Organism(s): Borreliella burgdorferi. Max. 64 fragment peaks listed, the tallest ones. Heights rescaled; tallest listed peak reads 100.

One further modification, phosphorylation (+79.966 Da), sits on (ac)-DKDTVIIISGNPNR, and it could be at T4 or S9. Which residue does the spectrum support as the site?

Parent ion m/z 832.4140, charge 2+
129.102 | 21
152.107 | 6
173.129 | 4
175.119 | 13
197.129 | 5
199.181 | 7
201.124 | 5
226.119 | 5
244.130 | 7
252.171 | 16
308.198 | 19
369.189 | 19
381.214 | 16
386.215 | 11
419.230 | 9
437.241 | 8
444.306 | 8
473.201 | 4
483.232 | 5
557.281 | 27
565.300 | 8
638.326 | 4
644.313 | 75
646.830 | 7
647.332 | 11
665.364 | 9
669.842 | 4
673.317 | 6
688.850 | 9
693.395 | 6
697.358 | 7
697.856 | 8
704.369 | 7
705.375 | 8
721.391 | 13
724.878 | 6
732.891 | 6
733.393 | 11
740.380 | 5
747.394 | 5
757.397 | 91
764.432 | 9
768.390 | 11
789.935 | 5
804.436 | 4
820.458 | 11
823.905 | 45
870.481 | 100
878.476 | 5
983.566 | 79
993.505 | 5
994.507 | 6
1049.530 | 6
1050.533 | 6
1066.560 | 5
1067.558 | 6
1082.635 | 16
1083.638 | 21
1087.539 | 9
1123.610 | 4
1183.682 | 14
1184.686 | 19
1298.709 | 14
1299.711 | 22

For y7 at 757.397, y8 at 870.481 and y9 at 983.566, T4 gives a match and placement on S9 gives none. The site of modification is T4; the peptide is (ac)-DKDT(ph)VIIISGNPNR.

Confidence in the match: high
Peaks accounted for:
int. IS-CO 173.129
y1 175.119
int. IS 201.124
int. KD 244.130
y3-NH3 369.189
y3 386.215
y4-NH3 483.232
y5 557.281
y6 644.313
y7 757.397
y8 870.481
y9 983.566
y10 1082.635
y10 isotope 1083.638